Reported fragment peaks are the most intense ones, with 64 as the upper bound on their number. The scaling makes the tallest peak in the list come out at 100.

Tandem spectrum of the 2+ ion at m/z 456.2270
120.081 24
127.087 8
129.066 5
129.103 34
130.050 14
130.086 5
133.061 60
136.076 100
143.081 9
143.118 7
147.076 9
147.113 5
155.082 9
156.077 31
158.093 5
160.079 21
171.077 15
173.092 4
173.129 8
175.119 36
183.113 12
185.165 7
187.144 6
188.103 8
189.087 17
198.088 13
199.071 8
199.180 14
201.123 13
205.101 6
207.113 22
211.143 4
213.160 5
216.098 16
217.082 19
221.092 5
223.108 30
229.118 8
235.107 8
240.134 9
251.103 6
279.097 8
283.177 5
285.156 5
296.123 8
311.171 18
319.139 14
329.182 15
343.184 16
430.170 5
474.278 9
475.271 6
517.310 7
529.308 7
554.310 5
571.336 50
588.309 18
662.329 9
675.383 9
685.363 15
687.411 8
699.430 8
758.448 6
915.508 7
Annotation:
| m/z | ion |
|---|---|
| 133.061 | y1 |
| 296.123 | y2 |
| 216.098 | b2 |
| 329.182 | b3 |
| 279.097 | y2-17 |
| 198.088 | b2-18 |
| 199.071 | b2-17 |
| 311.171 | b3-18 |
| 188.103 | a2 |
| 136.076 | Imm-Y |
Candidate sequences:
#1 NTIVTSYN [98%]
Elemental formula: C39H62N10O15
Monoisotopic mass: 910.4396 Da
Mass error: -0.2 ppm
Share of listed intensity explained: 28%
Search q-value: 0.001
Protein: Aconitate hydratase, mitochondrial (Aco2, Q99KI0)
Position in protein: 466-473
Precursor neutral mass: 910.439 Da
Stretches of unproven order: N1-T2, V4-S6

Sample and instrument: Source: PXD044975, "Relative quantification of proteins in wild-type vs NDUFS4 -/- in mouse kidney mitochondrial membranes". The sample was obtained from Mus musculus. Experimental condition: material: kidney mitochondrial membranes; genotype: Ndufs4 knockout (-/-); health: Leigh syndrome model; time: age 4-5 weeks. Digestion: trypsin. Instrument: Q Exactive HF, HCD.